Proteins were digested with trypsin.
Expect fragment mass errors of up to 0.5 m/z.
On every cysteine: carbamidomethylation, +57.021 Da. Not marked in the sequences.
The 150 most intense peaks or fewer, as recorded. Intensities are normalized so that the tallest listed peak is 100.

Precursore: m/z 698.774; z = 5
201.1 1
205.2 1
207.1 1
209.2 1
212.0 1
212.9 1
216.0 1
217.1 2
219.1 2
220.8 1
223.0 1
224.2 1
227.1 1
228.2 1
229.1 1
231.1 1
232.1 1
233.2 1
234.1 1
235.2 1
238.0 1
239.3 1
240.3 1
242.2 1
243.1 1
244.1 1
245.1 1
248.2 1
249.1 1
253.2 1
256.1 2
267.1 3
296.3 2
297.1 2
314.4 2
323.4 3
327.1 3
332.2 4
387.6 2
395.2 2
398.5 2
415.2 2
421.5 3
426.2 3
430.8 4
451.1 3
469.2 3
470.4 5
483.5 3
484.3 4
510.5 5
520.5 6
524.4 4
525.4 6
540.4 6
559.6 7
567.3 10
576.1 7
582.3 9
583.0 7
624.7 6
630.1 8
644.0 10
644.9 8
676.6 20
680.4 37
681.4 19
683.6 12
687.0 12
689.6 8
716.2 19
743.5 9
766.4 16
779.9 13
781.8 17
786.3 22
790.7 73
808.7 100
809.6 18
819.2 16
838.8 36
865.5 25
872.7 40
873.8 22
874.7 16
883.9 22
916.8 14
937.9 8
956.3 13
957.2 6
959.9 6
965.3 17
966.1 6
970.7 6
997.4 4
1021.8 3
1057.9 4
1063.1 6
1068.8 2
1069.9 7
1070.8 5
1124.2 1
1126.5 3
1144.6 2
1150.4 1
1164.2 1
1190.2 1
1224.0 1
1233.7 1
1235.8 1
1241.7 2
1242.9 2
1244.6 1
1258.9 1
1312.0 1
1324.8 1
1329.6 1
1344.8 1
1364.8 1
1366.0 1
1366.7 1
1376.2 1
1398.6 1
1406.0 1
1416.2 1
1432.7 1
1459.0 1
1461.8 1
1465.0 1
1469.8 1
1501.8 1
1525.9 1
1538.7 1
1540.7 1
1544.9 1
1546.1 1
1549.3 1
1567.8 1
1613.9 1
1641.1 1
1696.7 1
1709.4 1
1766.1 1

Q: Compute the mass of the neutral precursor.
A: Neutral mass: 3488.834 Da; formula: (m/z − 1.00728) × 5.

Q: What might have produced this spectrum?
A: FALPNAEVMIHQPLGGAQGQATEIEIAANHILK[Label:13C(6)15N(2)]
How sure: secure, 99%
Lower-ranked matches: -

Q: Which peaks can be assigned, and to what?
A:
- b3, 332.2
- b5-H2O, 525.4
- y16^3, 582.3
- y11^2, 630.1
- y19^3, 644.0
- b12^2, 676.6
- y12^2, 680.4
- y13^2 or b13-H2O^2, 716.2
- b7, 743.5
- y14^2, 779.9
- b14^2, 781.8
- y15^2, 808.7
- b16^2, 838.8
- y16^2, 872.7
- y25^3, 883.9
- y26^3, 916.8
- b18^2, 937.9
- b9-NH3 or y19-H2O^2, 956.3
- y19^2, 965.3
- y11-NH3, 1241.7

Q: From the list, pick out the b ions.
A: b3, b7, b12, b14, b16 and b18.

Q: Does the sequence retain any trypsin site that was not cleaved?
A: Count: 0.

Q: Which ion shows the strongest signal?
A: At m/z 808.7: y15^2, corresponding to the last 15 residues (GQATEIEIAANHILK), charge 2+.